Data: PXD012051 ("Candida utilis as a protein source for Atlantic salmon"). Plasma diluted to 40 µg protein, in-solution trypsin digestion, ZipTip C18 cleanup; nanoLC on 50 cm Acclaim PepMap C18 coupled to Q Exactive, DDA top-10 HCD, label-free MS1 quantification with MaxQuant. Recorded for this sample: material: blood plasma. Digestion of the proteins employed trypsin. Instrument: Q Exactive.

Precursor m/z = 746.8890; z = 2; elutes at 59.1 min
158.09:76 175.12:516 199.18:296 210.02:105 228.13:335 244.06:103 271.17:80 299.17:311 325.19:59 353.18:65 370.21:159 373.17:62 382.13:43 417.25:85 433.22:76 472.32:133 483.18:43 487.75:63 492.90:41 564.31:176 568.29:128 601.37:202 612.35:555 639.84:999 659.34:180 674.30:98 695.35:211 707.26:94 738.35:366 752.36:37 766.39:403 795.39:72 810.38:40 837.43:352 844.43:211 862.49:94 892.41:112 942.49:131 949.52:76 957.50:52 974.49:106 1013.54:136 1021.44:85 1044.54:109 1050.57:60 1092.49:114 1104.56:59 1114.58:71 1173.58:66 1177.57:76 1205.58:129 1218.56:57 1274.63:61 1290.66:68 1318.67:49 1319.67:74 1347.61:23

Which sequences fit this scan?
VDFTASRDEAIIR - 99%

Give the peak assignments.
y11++ = 639.84, y1 = 175.12, y5 = 601.37, y9-NH3 = 1013.54, y4 = 472.32, y8-NH3 = 942.49, b11 = 1205.58, b10 = 1092.49, b8 = 892.41, y2-NH3 = 271.17, y1-NH3 = 158.09, b12 iso1 = 1319.67, y10-NH3 = 1114.58, a12 = 1290.66, b12 = 1318.67

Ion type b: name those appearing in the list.
b8, b10, b11 and b12.

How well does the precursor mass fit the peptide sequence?
m/z calculated: 746.8914. Resulting error: -3.2 ppm.